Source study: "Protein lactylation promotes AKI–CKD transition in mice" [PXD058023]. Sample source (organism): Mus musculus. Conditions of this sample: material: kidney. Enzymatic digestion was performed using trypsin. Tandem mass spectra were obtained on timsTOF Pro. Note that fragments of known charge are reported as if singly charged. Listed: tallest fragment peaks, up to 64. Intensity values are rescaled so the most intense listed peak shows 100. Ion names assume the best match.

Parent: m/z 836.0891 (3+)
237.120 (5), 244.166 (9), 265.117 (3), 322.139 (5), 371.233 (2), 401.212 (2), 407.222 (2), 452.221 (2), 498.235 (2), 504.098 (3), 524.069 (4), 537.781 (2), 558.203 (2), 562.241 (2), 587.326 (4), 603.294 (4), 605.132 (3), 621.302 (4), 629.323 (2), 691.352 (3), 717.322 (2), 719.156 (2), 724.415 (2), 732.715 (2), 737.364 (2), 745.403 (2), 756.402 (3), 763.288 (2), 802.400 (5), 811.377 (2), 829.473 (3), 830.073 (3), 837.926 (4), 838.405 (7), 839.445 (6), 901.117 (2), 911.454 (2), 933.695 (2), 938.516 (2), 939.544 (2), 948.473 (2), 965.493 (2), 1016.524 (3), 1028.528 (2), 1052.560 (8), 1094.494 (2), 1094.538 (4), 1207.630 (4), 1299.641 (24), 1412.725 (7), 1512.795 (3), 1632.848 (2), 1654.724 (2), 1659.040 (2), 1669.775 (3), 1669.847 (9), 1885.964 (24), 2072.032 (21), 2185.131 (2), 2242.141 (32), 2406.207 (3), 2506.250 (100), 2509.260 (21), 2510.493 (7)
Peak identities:
- a2, 237.12
- y2, 244.17
- b2, 265.12
- b3, 322.14
- b7^2, 498.24
- internal PEEDS, 558.20
- internal K[hydroxyisobutyryl]C[Carbamidomethyl]VL, 587.33
- b5-H2O, 603.29
- b5, 621.30
- y14^2, 756.40
- y8, 829.47
- b8, 1094.54
- b9, 1207.63
- y12, 1299.64
- y13, 1412.73
- y16, 1885.96
- y17, 2072.03
- y18, 2185.13
- y19, 2242.14
- prec, 2506.25
Proposed peptides:
1) TYGLWK[hydroxyisobutyryl]C[Carbamidomethyl]VLPEEDSGELAKPK 40%
Neutral mass: 2505.245 Da